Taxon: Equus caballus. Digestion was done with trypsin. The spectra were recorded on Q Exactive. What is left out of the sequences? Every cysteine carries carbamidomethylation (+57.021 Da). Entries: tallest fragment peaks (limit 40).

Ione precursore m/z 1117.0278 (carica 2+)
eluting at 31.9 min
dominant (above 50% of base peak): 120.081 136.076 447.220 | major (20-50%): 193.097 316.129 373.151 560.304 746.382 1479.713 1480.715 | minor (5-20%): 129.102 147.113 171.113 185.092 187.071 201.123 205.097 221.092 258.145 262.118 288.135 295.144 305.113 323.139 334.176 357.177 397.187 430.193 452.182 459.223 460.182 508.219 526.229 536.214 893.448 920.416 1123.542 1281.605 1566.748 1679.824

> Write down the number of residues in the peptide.
20 residues long.

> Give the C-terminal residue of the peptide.
Lysine (K).

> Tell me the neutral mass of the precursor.
Take the m/z, subtract 1.00728, multiply what remains by 2, and you get 2232.041 Da.

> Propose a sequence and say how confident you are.
EGFGYLSPTGTTEFWLGNEK
Estimated probability: 0.99

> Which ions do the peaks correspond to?
120.08: F immonium; 129.10: y1-18; 136.08: Y immonium; 147.11: y1; 171.11: int. LG; 185.09: int. SP; 187.07: b2; 193.10: int. GY-28; 201.12: int. LS; 205.10: int. GF; 221.09: int. GY; 258.15: y2-18; 262.12: int. GFG; 316.13: b3-18; 334.18: int. GYL; 357.18: int. PTGT; 373.15: b4-18; 430.19: y4-17; 447.22: y4; 536.21: b5-18; 560.30: y5; 746.38: y6; 893.45: y7; 1123.54: y9; 1281.61: y11; 1479.71: y13; 1480.72: y13 iso1; 1566.75: y14; 1679.82: y15

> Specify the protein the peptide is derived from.
Fibrinogen gamma chain (FGG, F6W2Y1), residues 246 to 265.

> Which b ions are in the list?
b2.

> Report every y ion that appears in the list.
y1, y4, y5, y6, y7, y9, y11, y13, y14 and y15.